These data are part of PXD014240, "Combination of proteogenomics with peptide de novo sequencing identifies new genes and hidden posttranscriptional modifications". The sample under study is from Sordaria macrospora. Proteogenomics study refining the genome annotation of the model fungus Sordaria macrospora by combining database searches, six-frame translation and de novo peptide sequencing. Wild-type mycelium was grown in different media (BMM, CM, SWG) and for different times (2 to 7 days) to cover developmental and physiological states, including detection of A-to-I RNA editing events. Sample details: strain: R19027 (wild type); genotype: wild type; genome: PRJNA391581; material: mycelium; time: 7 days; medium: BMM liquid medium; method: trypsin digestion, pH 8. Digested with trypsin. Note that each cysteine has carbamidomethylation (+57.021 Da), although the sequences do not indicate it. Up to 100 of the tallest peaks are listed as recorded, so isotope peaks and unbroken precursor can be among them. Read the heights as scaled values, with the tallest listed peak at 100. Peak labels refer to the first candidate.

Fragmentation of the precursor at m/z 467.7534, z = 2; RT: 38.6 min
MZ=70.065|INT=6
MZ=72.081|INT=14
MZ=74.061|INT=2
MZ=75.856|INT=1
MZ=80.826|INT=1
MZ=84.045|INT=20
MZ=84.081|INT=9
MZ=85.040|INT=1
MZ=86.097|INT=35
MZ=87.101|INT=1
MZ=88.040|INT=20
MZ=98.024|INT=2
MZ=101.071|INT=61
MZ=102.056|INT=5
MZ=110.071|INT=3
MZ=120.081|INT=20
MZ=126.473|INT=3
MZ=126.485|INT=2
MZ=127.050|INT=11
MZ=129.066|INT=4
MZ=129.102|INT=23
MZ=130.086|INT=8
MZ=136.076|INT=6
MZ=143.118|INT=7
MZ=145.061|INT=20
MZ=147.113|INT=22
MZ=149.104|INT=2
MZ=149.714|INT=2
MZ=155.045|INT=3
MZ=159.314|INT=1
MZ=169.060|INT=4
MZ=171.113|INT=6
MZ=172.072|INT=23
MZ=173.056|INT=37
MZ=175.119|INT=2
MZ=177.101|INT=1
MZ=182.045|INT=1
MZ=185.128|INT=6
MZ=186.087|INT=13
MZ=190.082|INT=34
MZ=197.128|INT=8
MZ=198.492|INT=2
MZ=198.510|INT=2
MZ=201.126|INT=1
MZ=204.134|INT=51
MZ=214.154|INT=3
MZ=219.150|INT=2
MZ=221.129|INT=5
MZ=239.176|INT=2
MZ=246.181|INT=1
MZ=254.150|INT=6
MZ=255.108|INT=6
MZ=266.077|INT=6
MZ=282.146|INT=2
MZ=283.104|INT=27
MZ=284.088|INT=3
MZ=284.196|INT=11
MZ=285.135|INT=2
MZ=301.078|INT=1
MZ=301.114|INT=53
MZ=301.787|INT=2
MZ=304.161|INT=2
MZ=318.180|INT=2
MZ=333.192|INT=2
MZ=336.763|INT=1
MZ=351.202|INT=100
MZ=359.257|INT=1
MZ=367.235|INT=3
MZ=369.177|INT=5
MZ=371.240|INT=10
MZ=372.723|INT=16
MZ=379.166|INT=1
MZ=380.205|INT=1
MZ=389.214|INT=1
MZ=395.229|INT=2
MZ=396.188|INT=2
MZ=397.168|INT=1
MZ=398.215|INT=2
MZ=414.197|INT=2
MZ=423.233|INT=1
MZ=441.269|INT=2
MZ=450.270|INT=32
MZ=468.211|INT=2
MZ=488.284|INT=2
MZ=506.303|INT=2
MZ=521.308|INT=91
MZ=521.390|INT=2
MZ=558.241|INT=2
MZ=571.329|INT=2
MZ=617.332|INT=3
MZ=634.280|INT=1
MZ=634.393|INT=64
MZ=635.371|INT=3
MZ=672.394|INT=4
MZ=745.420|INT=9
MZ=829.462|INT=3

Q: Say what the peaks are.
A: 72.08 = immonium V | 84.05 = immonium Q-NH3 | 84.08 = immonium K-NH3 | 86.10 = immonium L/I | 87.10 = immonium L/I+i | 88.04 = a_1 | 101.07 = immonium Q | 120.08 = immonium F | 129.10 = y_1-H2O | 130.09 = y_1-NH3 | 143.12 = internal AV-CO | 145.06 = a_2 | 147.11 = y_1 | 155.05 = b_2-H2O | 171.11 = internal AV | 173.06 = b_2 | 185.13 = internal IA | 186.09 = internal GQ | 204.13 = y_2 | 283.10 = b_3-H2O | 284.09 = b_3-NH3 | 284.20 = internal IAV | 301.11 = b_3 | 318.18 = internal AVF | 333.19 = y_3-H2O | 351.20 = y_3 | 396.19 = b_4-H2O | 397.17 = b_4-NH3 | 414.20 = b_4 | 450.27 = y_4 | 521.31 = y_5 | 634.39 = y_6 | 745.42 = y_7-NH3

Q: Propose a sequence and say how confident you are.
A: DGQIAVFGK, 99%

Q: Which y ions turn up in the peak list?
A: y1, y2, y3, y4, y5 and y6.